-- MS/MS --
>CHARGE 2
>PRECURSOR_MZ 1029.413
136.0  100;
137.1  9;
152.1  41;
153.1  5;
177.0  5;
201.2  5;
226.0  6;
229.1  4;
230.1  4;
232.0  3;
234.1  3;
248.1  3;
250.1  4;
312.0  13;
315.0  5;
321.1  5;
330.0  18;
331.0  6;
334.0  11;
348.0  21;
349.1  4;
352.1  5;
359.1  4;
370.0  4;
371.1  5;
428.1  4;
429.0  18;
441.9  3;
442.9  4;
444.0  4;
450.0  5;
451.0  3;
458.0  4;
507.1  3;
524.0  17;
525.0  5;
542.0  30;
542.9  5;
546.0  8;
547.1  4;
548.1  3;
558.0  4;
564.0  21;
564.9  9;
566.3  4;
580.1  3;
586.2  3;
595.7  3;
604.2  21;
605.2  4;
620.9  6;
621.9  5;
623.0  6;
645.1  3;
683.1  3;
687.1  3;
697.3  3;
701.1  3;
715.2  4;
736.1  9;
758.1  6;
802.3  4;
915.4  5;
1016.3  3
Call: none found
Precursor neutral mass: 2056.811 Da

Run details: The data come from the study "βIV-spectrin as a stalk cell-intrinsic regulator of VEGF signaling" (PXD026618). Source organism: Mus musculus. The study asks how the cytoskeletal protein betaIV-spectrin regulates sprouting angiogenesis and VEGF receptor 2 signaling. Proteomes and phosphoproteomes of control and betaIV-spectrin knockdown (shRNA) mouse embryonic endothelial cells were compared by label-free LC-MS/MS. The sample: material: endothelial cells; extract: phosphopeptide enrichment, TiO2. Spectrometer: Orbitrap Fusion Lumos. The fragment scans are low resolution (about ±0.5 m/z).